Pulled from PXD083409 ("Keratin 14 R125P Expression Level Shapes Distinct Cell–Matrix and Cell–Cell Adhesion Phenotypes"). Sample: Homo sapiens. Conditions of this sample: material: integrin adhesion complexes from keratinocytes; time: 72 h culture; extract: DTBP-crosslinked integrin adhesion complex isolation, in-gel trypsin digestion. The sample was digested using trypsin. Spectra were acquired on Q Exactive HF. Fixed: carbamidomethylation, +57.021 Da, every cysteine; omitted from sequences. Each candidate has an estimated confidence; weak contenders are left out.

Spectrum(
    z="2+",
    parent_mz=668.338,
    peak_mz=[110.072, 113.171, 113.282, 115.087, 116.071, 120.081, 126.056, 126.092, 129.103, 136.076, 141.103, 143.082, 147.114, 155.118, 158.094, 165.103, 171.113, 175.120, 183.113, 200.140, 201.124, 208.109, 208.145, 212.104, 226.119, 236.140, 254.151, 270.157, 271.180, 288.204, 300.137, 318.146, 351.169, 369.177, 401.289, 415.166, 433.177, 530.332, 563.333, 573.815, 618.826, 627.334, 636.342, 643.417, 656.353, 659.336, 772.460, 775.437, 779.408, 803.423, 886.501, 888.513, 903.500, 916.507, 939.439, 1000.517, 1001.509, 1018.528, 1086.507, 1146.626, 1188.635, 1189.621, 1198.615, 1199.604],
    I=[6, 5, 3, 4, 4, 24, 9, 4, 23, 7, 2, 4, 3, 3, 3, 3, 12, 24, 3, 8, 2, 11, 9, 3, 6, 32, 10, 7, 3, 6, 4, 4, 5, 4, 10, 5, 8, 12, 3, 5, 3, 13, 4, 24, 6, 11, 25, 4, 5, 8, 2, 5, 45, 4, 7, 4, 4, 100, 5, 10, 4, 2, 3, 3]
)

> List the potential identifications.
(ac)-M(ox)KDMELELLR
Confidence: very likely, 90%
Competing matches: nothing close

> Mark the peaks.
175.120 y1 +R | 288.204 y2 +L | 401.289 y3 +L | 530.332 y4 +E | 643.417 y5 +L | 772.460 y6 +E | 903.500 y7 +M | 1018.528 y8 +D | 1146.626 y9 +K | 573.815 y9^2+ | 318.146 b2 +(ac)-M(ox)K | 433.177 b3 +D | 158.094 y1-17 | 271.180 y2-17 | 1000.517 y8-18 | 1001.509 y8-17 | 254.151 b2-64 | 300.137 b2-18 | 369.177 b3-64 | 415.166 b3-18 | 636.342 prec-64^2+ | 659.336 prec-18^2+